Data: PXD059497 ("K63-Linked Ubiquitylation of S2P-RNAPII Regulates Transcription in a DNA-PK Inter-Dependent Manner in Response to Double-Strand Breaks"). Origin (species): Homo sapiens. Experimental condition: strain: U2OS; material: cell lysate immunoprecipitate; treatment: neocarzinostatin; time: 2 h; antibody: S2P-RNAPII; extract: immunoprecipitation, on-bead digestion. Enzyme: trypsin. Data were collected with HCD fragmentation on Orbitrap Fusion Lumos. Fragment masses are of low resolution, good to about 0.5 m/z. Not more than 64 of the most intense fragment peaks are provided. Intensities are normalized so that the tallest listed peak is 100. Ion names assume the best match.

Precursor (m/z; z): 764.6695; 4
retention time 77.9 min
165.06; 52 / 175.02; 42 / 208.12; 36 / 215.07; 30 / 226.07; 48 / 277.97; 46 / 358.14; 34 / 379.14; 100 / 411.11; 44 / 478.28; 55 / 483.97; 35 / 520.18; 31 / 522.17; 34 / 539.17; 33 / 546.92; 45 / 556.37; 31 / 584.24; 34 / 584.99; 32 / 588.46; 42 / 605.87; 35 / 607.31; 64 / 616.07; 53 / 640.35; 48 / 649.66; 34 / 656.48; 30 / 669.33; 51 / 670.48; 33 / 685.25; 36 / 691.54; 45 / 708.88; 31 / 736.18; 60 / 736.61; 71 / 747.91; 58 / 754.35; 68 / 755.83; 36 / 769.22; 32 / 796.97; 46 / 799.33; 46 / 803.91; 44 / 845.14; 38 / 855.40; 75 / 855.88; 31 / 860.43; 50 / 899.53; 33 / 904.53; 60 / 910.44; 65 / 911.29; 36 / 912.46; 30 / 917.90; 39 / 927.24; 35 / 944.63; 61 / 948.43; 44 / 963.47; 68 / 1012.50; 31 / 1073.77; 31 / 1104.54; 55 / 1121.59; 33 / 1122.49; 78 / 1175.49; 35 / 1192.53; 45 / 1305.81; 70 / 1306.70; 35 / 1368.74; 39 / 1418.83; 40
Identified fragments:
- 379.14: y3 +TMK
- 478.28: y4 +V
- 607.31: y5 +E
- 736.18: y6 +E
- 963.47: y8 +NL
- 1121.59: y10 +SA
- 1192.53: y11 +A
- 1418.83: y13 +LL
- 1073.77: y19 2+
- 226.07: b2 +KP
- 539.17: b5 +PTD
- 910.44: b8 +EEL
- 691.54: b12 2+
- 755.83: b13 2+ +K
- 1104.54: b20 2+
- 208.12: b2-H2O
- 911.29: b8 13C
Matches:
#1 KPPTDEELKETIKKLLASANLEEVTMK	0.99
Modified residues: none
Theoretical neutral mass: 3054.6523 Da
Matched intensity: 30%
Cleavages seen: 14 of 26
Protein: Protein DEK (DEK, P35659)
Precursor neutral mass: 3054.649 Da
Order not fixed by the main ion series: K1-P2, P3-D5, E6-L8, K9-I12, S18-A19, T25-K27